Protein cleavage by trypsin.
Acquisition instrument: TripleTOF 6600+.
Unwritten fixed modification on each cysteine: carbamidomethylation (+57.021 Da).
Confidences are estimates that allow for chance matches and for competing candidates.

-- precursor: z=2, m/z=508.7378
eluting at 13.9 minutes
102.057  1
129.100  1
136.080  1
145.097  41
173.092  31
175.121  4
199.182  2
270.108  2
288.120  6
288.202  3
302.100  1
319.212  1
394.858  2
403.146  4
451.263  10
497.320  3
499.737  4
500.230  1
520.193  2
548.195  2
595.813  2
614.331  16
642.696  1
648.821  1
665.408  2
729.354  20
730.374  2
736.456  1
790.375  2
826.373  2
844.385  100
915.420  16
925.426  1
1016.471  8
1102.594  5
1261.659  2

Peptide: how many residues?
Residue count: 8.

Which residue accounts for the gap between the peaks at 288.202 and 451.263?
That is a gap of 163.061, so it matches tyrosine (Y) (residue mass 163.063).

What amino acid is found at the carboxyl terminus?
R, arginine.

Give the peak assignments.
m/z 175.12: y1
m/z 288.20: y2
m/z 451.26: y3
m/z 614.33: y4
m/z 729.35: y5
m/z 844.39: y6
m/z 915.42: y7
m/z 173.09: b2
m/z 288.12: b3
m/z 403.15: b4
m/z 826.37: y6-H2O
m/z 270.11: b3-H2O
m/z 548.20: b5-H2O
m/z 145.10: a2
m/z 499.74: precursor-H2O++
m/z 500.23: precursor-NH3++
m/z 1016.47: precursor
m/z 302.10: internal ADD

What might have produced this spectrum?
TADDYYLR
P(correct): 0.99

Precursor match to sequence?
The error is 0.0 ppm relative to the theoretical m/z of 508.7378.

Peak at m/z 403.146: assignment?
The ion at m/z 403.146 is b4, corresponding to the first 4 residues (TADD), charge 1+.

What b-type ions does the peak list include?
b2, b3 and b4.